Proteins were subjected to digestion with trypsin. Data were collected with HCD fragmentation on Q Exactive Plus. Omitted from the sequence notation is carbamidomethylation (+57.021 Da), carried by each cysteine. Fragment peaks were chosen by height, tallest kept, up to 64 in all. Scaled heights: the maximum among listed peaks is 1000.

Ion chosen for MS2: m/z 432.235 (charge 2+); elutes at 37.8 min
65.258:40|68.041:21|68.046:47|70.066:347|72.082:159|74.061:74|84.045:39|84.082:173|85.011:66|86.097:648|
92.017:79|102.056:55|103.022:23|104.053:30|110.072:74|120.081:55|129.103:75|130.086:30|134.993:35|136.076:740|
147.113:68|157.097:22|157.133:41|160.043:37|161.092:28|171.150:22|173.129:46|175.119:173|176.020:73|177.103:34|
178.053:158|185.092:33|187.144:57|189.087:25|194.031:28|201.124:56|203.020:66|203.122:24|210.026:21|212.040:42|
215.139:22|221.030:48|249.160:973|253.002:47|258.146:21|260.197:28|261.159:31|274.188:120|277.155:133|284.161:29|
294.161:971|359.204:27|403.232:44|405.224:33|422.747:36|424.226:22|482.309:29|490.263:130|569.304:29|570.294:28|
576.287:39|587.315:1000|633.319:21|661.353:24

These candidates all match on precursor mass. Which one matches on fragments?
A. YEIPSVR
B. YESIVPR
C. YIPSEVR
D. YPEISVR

C fits best. b and y ions matched to peaks: 2 for A, 1 for B, 7 for C and 2 for D.

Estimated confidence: 0.95
Interpreted peaks:
- 175.119: y1 +R
- 274.188: y2 +V
- 403.232: y3 +E
- 490.263: y4 +S
- 587.315: y5 +P
- 294.161: y5 2+
- 277.155: b2 +YI
- 569.304: y5-H2O
- 570.294: y5-NH3
- 249.160: a2
- 157.097: int. PS-CO
- 185.092: int. PS
- 70.066: Imm-P
- 72.082: Imm-V
- 84.045: Imm-E-H2O
- 86.097: Imm-L/I
- 102.056: Imm-E
- 136.076: Imm-Y